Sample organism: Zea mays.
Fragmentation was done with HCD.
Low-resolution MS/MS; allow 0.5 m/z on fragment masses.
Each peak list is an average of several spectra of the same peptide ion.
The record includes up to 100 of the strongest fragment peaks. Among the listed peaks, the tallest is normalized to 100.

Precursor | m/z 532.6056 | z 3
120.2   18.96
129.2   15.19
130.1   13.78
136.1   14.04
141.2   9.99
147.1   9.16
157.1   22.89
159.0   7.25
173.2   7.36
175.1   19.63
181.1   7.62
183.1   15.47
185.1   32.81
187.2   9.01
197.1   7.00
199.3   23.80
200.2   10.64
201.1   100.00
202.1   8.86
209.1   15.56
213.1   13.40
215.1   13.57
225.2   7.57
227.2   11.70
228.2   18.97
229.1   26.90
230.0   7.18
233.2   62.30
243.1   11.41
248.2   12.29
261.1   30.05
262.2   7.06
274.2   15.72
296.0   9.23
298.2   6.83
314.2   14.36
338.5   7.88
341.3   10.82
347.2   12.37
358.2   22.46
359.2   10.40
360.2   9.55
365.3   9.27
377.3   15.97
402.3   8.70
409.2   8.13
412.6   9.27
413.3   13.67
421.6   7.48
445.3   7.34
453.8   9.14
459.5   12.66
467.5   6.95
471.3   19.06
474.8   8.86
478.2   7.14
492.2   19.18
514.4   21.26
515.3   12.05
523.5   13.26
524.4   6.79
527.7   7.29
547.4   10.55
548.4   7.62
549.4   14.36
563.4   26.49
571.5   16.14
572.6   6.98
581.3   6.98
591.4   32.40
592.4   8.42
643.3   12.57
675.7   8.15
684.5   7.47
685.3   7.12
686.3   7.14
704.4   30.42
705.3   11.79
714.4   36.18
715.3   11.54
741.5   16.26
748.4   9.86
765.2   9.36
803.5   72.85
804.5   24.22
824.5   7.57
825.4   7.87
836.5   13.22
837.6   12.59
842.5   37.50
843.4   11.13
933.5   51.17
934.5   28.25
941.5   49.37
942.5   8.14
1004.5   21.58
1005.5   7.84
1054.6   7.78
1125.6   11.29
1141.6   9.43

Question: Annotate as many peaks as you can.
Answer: y1 +R (175.1), y3 +SD (377.3), y5 +EH (643.3), y6 +A (714.4), y7 +Q (842.5), y7^2 (421.6), y8 +V (941.5), y9 +I (1054.6), y9^2 (527.7), y10 +A (1125.6), y10^2 (563.4), y12^2 +EI (684.5), b2 +DL (229.1), b3 +E (358.2), y7-H2O (824.5), y7-NH3 (825.4), a2 (201.1), b4 or y8^2 (471.3), y4 or a5 (514.4), y6 isotope (715.3), y7 isotope (843.4), y8 isotope (942.5)

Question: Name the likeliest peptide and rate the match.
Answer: DLEIAIVQAEHSDR (99%)

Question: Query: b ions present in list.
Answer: b2 and b3.

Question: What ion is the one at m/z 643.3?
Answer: The peak at m/z 643.3 comes from y5, that is, the last 5 residues (EHSDR), charge 1+.

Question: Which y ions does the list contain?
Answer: y1, y3, y5, y6, y7, y8, y9, y10 and y12.